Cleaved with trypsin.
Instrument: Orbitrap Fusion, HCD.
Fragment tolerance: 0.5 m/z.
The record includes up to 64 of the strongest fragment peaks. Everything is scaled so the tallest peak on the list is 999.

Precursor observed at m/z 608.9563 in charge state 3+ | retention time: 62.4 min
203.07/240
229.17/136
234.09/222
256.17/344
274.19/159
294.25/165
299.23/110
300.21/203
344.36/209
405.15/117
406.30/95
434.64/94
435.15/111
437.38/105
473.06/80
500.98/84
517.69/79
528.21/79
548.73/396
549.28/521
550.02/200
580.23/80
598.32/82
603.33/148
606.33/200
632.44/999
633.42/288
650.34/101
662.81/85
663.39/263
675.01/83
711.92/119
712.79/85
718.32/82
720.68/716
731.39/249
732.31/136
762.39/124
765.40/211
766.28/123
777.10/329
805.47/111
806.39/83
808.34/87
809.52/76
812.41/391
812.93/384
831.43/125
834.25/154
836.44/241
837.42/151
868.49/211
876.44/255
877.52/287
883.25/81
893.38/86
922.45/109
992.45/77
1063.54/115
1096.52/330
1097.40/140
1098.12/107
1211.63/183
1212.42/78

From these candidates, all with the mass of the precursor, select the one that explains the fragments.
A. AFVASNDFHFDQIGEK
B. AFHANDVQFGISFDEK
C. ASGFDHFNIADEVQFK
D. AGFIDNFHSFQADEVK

Option C. Matched b and y fragment ions: 3 for A, 3 for B, 11 for C and 4 for D.

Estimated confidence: 0.99
Labelled peaks:
294.25 y2
603.33 precursor-H2O^3+
650.34 y5
762.39 b7
765.40 y6
766.28 y6 13C
805.47 y13^2+
834.25 y14^2+
836.44 y7
837.42 y7 13C
876.44 b8
877.52 y15^2+
1063.54 y9